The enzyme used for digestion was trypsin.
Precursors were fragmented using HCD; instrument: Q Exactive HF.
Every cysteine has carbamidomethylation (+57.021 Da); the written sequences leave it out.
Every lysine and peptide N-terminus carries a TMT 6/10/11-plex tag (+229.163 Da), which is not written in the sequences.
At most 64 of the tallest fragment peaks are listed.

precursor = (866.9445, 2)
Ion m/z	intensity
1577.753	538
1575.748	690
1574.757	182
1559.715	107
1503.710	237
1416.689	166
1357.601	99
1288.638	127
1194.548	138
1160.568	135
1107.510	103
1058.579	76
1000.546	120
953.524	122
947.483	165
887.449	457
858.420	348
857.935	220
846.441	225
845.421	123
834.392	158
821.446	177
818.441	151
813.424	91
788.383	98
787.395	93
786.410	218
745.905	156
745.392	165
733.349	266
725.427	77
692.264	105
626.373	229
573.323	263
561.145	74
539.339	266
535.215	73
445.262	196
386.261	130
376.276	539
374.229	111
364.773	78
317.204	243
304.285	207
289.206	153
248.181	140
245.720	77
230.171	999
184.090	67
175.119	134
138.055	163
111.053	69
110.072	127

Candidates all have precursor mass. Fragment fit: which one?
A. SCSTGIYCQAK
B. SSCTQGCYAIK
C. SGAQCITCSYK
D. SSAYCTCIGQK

The answer is C.

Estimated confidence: near certain, 99%
Annotated peaks: 376.276 is y1, 539.339 is y2, 626.373 is y3, 786.410 is y4, 887.449 is y5, 1000.546 is y6, 1160.568 is y7, 1288.638 is y8, 1416.689 is y10, 317.204 is b1, 374.229 is b2, 445.262 is b3, 573.323 is b4, 733.349 is b5, 846.441 is b6, 947.483 is b7, 1107.510 is b8, 1194.548 is b9, 1357.601 is b10, 289.206 is a1, 818.441 is a6, 857.935 is precursor-H2O++, 858.420 is precursor-NH3++, 230.171 is cleaved tag